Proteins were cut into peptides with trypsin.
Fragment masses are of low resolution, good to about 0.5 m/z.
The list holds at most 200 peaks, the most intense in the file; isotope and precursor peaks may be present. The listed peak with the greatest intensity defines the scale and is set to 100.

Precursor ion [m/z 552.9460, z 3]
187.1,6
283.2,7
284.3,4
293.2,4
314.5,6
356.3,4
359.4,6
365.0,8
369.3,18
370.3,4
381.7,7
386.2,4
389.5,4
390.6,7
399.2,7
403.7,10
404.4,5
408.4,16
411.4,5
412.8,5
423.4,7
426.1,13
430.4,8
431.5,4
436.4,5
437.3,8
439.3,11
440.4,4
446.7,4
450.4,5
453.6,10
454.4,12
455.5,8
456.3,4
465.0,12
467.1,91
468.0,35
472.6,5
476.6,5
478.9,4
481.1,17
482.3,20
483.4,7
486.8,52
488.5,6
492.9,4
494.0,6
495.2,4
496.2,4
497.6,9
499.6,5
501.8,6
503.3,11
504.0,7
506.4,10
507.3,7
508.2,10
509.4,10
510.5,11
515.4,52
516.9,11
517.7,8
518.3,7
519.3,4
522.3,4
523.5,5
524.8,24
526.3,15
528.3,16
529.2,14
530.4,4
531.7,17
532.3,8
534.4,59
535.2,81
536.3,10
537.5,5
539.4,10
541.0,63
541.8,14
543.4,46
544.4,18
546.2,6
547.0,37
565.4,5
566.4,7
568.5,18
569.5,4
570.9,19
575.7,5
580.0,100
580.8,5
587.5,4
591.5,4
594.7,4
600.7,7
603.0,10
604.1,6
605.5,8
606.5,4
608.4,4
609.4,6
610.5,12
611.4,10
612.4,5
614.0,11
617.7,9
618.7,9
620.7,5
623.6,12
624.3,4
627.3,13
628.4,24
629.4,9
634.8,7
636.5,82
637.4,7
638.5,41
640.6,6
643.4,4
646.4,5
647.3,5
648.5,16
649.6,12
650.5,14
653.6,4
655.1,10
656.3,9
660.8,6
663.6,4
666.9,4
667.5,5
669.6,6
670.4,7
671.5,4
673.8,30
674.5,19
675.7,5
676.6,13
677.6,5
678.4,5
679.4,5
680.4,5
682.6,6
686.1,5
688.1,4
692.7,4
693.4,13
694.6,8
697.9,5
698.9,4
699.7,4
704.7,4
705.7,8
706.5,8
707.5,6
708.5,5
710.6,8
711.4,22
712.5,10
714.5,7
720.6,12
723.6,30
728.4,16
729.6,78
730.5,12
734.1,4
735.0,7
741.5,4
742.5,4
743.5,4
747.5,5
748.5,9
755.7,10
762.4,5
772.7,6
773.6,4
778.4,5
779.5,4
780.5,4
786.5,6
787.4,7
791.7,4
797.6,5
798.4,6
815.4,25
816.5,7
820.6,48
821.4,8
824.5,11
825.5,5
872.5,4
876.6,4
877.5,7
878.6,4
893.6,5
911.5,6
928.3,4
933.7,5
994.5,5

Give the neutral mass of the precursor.
The expression (m/z − 1.00728) × 3 evaluates to 1655.816 Da.

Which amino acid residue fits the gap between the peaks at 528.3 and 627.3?
They sit 99.0 apart, and that matches valine (V) (residue mass 99.1).

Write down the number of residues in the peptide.
Number of residues: 14.

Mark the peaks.
  528.3 y4
  627.3 y5 +V
  728.4 y6 +T
  815.4 y7 +S
  408.4 y7^2+
  465.0 y8^2+ +L
  515.4 y9^2+ +T
  580.0 y10^2+ +E
  636.5 y11^2+ +L
  486.8 y12^3+ +W
  386.2 b3 +QAW
  628.4 b5 +LE
  369.3 b3-17
  482.3 b4-17
  610.5 b5-18 or y5-17
  711.4 b6-18 or y6-17
  729.6 y12^2+ or b6
  547.0 p-18^3+
  370.3 b3-17 isotope
  483.4 b4-17 isotope
  629.4 b5 isotope
  816.5 y7 isotope

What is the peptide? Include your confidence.
QAWLETLSTVEDHK
Match confidence: secure

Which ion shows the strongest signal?
That's y10^2+ at m/z 580.0, in other words the last 10 residues (ETLSTVEDHK), charge 2+.

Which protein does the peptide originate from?
Large ribosomal subunit protein uL4m (A0A8W8HZB5), residues 86 to 99 (shared; other genes: 2).

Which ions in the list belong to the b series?
b3 and b5.